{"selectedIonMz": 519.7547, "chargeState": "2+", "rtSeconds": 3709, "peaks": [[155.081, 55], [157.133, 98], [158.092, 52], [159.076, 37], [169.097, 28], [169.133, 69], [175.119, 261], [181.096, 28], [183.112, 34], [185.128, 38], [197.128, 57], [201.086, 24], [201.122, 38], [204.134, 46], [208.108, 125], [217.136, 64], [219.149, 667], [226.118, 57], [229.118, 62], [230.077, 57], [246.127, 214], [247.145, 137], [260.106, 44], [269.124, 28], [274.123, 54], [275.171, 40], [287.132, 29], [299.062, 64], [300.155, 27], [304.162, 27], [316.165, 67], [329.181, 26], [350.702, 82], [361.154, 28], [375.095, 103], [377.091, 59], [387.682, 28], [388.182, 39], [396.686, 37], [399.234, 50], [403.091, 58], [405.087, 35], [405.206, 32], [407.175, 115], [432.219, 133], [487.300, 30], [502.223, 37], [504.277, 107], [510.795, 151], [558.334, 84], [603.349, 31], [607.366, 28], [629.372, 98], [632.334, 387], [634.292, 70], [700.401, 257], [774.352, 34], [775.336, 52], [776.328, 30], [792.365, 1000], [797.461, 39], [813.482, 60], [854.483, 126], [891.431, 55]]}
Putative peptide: FVC[Carbamidomethyl]LSGAER - firm
PTMs: carbamidomethylation on C3; Calculated mass: 1037.4964 Da; Mass error: -1.5 ppm; Explained intensity: 57%; Bonds covered: 6 of 8; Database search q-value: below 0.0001; Protein: Sulfur carrier protein FdhD (fdhD, Q5LX92); Location: 262-270; Organism: Ruegeria pomeroyi; Measured neutral mass: 1037.495 Da; Order not shown by the fragments: L4-S5, G6-A7
Fragment ions: 175.119 y(1) +R; 304.162 y(2) +E; 432.219 y(4) +GA; 632.334 y(6) +LS; 792.365 y(7) +C[Carbamidomethyl]; 396.686 y(7)^2+; 891.431 y(8) +V; 247.145 b(2) +FV; 407.175 b(3) +C[Carbamidomethyl]; 158.092 y(1)-NH3; 287.132 y(2)-NH3; 502.223 y(5)-NH3; 774.352 y(7)-H2O; 775.336 y(7)-NH3; 387.682 y(7)-H2O^2+; 219.149 a(2); 183.112 int(LS-H2O); 201.086 int(AE); 201.122 int(LS); 246.127 int(C[Carbamidomethyl]L-CO); 260.106 int(VC[Carbamidomethyl]); 274.123 int(C[Carbamidomethyl]L); 329.181 int(LSGA); 361.154 int(C[Carbamidomethyl]LS)

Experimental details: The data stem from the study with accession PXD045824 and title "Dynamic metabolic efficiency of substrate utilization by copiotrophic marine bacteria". Species in the dataset: Alteromonas macleodii and Ruegeria pomeroyi DSS-3. Experimental condition: strain: DSS-3; material: cells; medium: acetate. The proteins were cleaved with trypsin. Analysis was carried out on Orbitrap Fusion.